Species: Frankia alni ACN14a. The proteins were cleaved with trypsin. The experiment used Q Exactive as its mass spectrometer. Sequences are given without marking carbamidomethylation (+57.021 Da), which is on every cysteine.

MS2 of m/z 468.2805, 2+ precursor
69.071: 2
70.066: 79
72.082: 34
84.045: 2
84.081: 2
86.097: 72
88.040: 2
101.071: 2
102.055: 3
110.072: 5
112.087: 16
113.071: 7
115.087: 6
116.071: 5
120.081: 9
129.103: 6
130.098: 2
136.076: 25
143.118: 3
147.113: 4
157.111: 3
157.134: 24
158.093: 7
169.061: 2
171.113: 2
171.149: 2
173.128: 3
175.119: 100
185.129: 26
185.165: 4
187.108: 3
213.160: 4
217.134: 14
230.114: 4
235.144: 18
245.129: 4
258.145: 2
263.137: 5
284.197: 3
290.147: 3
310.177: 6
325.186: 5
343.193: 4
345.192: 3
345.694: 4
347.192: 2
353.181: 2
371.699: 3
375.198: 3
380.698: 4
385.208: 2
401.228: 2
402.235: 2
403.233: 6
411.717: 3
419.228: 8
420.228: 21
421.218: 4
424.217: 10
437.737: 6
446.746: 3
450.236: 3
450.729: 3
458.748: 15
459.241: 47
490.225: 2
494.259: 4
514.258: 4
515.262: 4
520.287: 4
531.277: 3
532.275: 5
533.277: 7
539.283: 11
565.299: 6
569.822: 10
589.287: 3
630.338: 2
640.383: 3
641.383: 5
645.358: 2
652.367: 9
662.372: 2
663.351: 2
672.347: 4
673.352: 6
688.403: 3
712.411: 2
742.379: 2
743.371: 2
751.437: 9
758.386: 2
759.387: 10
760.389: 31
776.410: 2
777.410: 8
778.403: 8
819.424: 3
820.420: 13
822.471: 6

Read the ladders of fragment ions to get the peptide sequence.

Precursor m/z 468.2805 at 2+ works out to 934.546 Da neutral mass.

y ladder as read from the C-terminus, with water plus a proton (19.018) as the base:
y1 147.113: +128.095 = K
y2 310.177: +163.064 = Y
y4 539.283: +229.106 = maybe Q + T; order not shown
y5 652.367: +113.084 = L/I
y6 751.437: +99.070 = V
y7 822.471: +71.034 = A
Beyond the last y ion, up to the whole peptide (MH+): 113.08 = L/I

For the b series, read from the N-terminus and start from a proton (1.007):
b2 185.129: +184.122 = maybe A + L/I; order not shown
b3 284.197: +99.068 = V

From these steps alone: LAVL[229.106 Da]YK. Each L may be isoleucine.

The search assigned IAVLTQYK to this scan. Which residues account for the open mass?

229.106: TQ, 229.106 by calculation
The peptide's calculated mass is 934.549 Da.

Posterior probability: 0.99
Labelled peaks: {"imm L/I": 86.097, "imm V": 72.082, "b2": 185.129, "imm Y": 136.076, "a2": 157.134, "y3-H2O": 420.228, "y4": 539.283, "y5": 652.367, "y6": 751.437, "y7": 822.471, "y1-H2O": 129.103, "y2": 310.177, "y1": 147.113, "b3": 284.197, "imm Q-NH3": 84.045, "imm K-NH3": 84.081, "imm Q": 101.071}